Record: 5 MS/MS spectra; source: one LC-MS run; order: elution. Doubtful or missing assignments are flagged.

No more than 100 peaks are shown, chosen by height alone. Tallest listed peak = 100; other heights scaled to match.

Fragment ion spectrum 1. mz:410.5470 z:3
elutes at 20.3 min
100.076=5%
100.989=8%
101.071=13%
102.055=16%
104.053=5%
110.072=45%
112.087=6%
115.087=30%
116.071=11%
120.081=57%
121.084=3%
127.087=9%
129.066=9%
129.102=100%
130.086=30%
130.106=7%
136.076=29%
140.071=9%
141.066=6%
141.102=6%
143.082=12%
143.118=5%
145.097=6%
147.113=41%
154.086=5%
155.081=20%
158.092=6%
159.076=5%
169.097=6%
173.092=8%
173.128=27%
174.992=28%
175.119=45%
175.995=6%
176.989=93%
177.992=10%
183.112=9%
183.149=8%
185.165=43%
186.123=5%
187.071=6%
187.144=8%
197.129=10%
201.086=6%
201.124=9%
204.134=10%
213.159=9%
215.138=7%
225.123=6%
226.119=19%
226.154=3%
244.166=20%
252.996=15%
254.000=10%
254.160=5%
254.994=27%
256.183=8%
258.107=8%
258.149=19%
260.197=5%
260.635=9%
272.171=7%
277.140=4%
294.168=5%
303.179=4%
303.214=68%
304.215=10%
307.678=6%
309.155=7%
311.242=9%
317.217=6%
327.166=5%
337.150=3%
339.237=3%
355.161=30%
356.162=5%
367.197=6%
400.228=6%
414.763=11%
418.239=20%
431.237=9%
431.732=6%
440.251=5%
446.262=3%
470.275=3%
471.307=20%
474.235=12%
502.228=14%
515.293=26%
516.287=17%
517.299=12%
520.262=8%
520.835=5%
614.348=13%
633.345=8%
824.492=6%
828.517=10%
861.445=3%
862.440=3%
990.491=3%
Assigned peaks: immonium E at 102.06, immonium R-NH3 at 112.09, a2 at 115.09, immonium F at 120.08, immonium F+i at 121.08, b2 at 143.08, y1-NH3 at 158.09, y1 at 175.12, internal APG at 226.12, internal GAE at 258.11, y4(2+) at 258.15, y2 at 303.21, y2+i at 304.22, internal PGAE at 355.16, internal PGAE+i at 356.16, y6(2+) at 367.20, y3-H2O at 400.23, y3 at 418.24, y7(2+) at 431.73, internal PGAEF at 502.23, y4 at 515.29, y9 at 990.49
Potential peptides:
1. AAPGAEFAPN(+0.98)KR [99%]

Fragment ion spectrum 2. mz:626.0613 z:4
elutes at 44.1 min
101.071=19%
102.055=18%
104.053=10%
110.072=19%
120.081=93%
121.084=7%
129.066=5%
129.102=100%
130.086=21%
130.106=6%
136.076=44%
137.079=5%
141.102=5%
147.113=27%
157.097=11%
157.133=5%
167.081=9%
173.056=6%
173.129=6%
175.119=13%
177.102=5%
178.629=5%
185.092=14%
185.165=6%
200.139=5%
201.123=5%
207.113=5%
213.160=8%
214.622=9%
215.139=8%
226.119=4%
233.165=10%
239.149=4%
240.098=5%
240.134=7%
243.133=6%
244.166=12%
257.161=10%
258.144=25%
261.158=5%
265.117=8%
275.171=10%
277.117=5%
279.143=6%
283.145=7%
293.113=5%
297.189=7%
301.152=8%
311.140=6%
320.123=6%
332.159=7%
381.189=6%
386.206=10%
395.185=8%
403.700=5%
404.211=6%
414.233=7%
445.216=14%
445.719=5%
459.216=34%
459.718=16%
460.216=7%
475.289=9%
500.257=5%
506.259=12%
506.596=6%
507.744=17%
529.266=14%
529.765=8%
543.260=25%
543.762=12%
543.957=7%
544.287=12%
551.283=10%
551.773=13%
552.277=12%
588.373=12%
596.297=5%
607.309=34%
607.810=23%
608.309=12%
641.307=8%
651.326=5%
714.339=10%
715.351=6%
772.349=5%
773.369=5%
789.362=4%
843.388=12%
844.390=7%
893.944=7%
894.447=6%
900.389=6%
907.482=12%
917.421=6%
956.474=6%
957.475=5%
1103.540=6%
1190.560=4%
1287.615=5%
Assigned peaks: immonium Q at 101.07, immonium E at 102.06, immonium M at 104.05, immonium F at 120.08, immonium F+i at 121.08, y1-H2O at 129.10, y1-NH3 at 130.09, y1-H2O+i at 130.11, immonium Y at 136.08, immonium Y+i at 137.08, y1 at 147.11, internal PS-CO at 157.10, internal PS-H2O at 167.08, internal PS at 185.09, internal AK at 200.14, b3(2+) at 214.62, internal LE-CO at 215.14, internal QP at 226.12, internal FL-CO at 233.17, internal LE at 243.13, y2-H2O at 257.16, y2-NH3 at 258.14, internal FL at 261.16, internal EY-CO at 265.12, y2 at 275.17, internal FE at 277.12, b4(2+) at 279.14, internal YF-CO at 283.15, internal EY at 293.11, internal PAK at 297.19, internal YF at 311.14, internal PSF at 332.16, y3-H2O at 386.21, b6(2+) at 395.19, y3 at 404.21, b7(2+) at 459.22, b7(2+)+i at 459.72, b7(2+)+2i at 460.22, b8(2+) at 507.74, b9(2+) at 543.26, b9(2+)+i at 543.76, y4 at 551.28, b15(3+) at 596.30, b10(2+) at 607.31, b10(2+)+i at 607.81, b10(2+)+2i at 608.31, b5-NH3 at 641.31, y5 at 714.34, b6-NH3 at 772.35, b6 at 789.36, y6 at 843.39, y6+i at 844.39, b15(2+) at 893.94, b15(2+)+i at 894.45, b7-NH3 at 900.39, b7 at 917.42, y7 at 956.47, y7+i at 957.48, y8 at 1103.54, y9 at 1190.56, y10 at 1287.62
Potential peptides:
1. RRDETMQPAKPSFLEYFEQK picked at isotope +1 [99%]

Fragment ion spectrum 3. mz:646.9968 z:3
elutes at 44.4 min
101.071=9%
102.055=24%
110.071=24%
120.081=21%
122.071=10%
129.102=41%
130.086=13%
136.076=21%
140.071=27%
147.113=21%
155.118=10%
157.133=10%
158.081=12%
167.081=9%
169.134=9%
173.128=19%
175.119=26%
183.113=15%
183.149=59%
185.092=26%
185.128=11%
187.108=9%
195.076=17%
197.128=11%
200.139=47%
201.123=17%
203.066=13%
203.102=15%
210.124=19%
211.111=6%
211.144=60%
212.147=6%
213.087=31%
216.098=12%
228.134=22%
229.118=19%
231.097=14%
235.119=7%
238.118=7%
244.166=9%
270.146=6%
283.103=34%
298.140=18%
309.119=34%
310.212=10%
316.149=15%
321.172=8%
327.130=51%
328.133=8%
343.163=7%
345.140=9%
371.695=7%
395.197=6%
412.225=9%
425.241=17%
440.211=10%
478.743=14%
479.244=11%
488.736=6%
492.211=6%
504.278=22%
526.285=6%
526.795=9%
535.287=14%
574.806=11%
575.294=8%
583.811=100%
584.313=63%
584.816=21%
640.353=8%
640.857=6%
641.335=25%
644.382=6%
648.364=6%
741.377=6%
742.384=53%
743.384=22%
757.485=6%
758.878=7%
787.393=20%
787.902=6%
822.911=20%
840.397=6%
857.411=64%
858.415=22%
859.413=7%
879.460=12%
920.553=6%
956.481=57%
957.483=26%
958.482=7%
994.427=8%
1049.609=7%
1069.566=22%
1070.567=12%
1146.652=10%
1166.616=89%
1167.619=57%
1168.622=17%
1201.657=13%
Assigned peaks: a1 at 102.06, immonium H at 110.07, internal SL-CO at 173.13, y1 at 175.12, internal SL-H2O at 183.11, internal LP-CO at 183.15, internal NL-CO at 200.14, internal SL at 201.12, internal DS at 203.07, a2 at 203.10, internal LP at 211.14, internal LP+i at 212.15, b2-H2O at 213.09, internal TN at 216.10, internal NL at 228.13, internal LD at 229.12, b2 at 231.10, internal LDS-H2O at 298.14, internal PLV at 310.21, internal LDS at 316.15, y4(2+) at 321.17, b3-H2O at 327.13, b3-H2O+i at 328.13, internal NLD at 343.16, b3 at 345.14, y5(2+) at 371.70, internal PLVD at 425.24, b4-H2O at 440.21, y7(2+) at 478.74, y7(2+)+i at 479.24, y3 at 504.28, y8-H2O(2+) at 526.29, y8(2+) at 535.29, y9-H2O(2+) at 574.81, y9-NH3(2+) at 575.29, y9(2+) at 583.81, y9(2+)+i at 584.31, y9(2+)+2i at 584.82, y10(2+) at 640.35, y10(2+)+i at 640.86, y4 at 641.34, y12(2+) at 741.38, y5 at 742.38, y5+i at 743.38, y6 at 857.41, y6+i at 858.42, y6+2i at 859.41, y7 at 956.48, y7+i at 957.48, y7+2i at 958.48, y8 at 1069.57, y8+i at 1070.57, y9 at 1166.62, y9+i at 1167.62, y9+2i at 1168.62
Potential peptides:
1. ETNLDSLPLVDTHSK(+114.03)R [90%]

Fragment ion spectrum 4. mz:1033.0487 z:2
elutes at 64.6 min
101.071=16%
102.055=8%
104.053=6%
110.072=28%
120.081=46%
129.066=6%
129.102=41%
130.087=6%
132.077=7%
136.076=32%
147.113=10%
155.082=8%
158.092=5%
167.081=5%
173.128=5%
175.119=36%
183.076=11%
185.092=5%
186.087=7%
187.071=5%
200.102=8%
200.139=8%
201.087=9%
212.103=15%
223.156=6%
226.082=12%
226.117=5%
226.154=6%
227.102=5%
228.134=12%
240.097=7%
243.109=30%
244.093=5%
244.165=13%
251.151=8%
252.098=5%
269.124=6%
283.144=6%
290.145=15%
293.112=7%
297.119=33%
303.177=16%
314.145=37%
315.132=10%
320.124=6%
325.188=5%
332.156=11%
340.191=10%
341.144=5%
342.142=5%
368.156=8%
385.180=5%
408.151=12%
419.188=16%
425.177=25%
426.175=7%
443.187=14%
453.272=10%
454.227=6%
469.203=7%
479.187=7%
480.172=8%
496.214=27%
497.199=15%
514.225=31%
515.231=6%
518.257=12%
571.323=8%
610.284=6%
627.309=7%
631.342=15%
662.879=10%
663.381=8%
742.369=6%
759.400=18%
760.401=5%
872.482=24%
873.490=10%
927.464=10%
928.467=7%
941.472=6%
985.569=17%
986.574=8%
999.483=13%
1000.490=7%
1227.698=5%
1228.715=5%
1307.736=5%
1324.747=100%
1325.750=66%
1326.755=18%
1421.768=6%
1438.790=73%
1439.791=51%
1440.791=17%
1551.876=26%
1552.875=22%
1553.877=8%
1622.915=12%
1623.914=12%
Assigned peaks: immonium Q at 101.07, a1 at 102.06, y1-NH3 at 158.09, y1 at 175.12, b2-H2O at 183.08, internal AN at 186.09, internal QA at 200.10, internal IN-CO at 200.14, b2 at 201.09, internal NP at 212.10, internal IN at 228.13, internal NQ at 243.11, y2 at 290.15, b3-H2O at 297.12, internal ANQ at 314.15, b3 at 315.13, internal INP at 325.19, internal ANQA at 385.18, y3 at 419.19, b4-H2O at 425.18, b4 at 443.19, internal PK(+114.03)L at 453.27, internal NPK(+114.03) at 454.23, b5-H2O at 496.21, b5-NH3 at 497.20, b5 at 514.23, b5+i at 515.23, y4 at 518.26, b6-NH3 at 610.28, b6 at 627.31, y5 at 631.34, y10(2+) at 662.88, y10(2+)+i at 663.38, y6-NH3 at 742.37, y6 at 759.40, y6+i at 760.40, y7 at 872.48, y7+i at 873.49, y8 at 985.57, y8+i at 986.57, y9 at 1227.70, y10 at 1324.75, y10+i at 1325.75, y10+2i at 1326.76, y11-NH3 at 1421.77, y11 at 1438.79, y11+i at 1439.79, y11+2i at 1440.79, y12 at 1551.88, y12+i at 1552.88, y12+2i at 1553.88, y13 at 1622.92, y13+i at 1623.91
Potential peptides:
1. EANQAINPK(+114.03)LLQLVEDR [90%]

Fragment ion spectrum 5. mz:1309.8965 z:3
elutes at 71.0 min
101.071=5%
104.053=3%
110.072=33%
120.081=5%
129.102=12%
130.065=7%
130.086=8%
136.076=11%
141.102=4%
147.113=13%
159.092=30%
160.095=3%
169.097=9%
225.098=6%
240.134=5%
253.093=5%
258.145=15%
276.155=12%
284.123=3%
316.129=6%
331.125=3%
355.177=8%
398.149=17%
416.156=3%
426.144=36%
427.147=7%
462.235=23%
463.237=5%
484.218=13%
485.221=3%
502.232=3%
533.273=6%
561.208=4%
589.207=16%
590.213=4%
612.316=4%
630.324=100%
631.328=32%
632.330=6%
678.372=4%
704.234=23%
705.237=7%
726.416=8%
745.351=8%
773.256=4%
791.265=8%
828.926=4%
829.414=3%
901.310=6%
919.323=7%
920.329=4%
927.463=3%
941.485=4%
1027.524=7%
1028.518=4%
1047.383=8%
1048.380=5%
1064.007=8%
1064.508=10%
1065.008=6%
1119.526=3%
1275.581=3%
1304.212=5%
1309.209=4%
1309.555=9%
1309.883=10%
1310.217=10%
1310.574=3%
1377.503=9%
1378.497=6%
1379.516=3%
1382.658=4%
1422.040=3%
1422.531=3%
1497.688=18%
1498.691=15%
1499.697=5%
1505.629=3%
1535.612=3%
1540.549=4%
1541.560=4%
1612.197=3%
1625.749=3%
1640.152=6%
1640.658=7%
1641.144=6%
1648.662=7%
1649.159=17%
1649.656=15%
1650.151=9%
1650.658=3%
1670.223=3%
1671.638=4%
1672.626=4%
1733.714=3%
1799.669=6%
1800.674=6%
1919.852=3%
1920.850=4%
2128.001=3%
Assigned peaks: immonium Q at 101.07, immonium M at 104.05, immonium H at 110.07, y1-H2O at 129.10, y1-NH3 at 130.09, immonium Y at 136.08, internal PA-CO at 141.10, y1 at 147.11, immonium W at 159.09, immonium W+i at 160.10, internal PA at 169.10, internal DH-CO at 225.10, internal DH at 253.09, y2-H2O at 258.15, y2 at 276.16, internal DPA at 284.12, internal WE at 316.13, internal TND at 331.13, internal PAW at 355.18, internal DHY at 416.16, y3 at 462.24, y3+i at 463.24, internal PAWE at 484.22, internal PAWE+i at 485.22, y4 at 533.27, y5-H2O at 612.32, y5 at 630.32, y5+i at 631.33, y5+2i at 632.33, y11(2+) at 678.37, y6 at 745.35, y13(2+) at 828.93, b14(2+) at 901.31, y17(2+) at 1064.01, y17(2+)+i at 1064.51, y17(2+)+2i at 1065.01, y18-NH3(2+) at 1119.53, prec(3+) at 1309.88, prec(3+)+i at 1310.22, b24(2+) at 1535.61
Potential peptides:
1. M(+15.99)DHYDS(+27.99)QQTNDYMQPEEDWDRDLLLDPAWEK [15%]
2. (+27.99)-M(+15.99)DHYDSQQTNDYMQPEEDWDRDLLLDPAWEK [10%]
3. M(+15.99)DHYDSQQT(+27.99)NDYMQPEEDWDRDLLLDPAWEK [5%]
The peaks do not settle the modification site.

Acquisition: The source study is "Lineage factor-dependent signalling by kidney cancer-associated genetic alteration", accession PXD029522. Taxon: Homo sapiens. Sample details: material: cells; health: clear cell renal cell carcinoma; treatment: anti-PAX8 pull-down. Protease: trypsin. The measurements used Q Exactive as the mass spectrometer and HCD for fragmentation.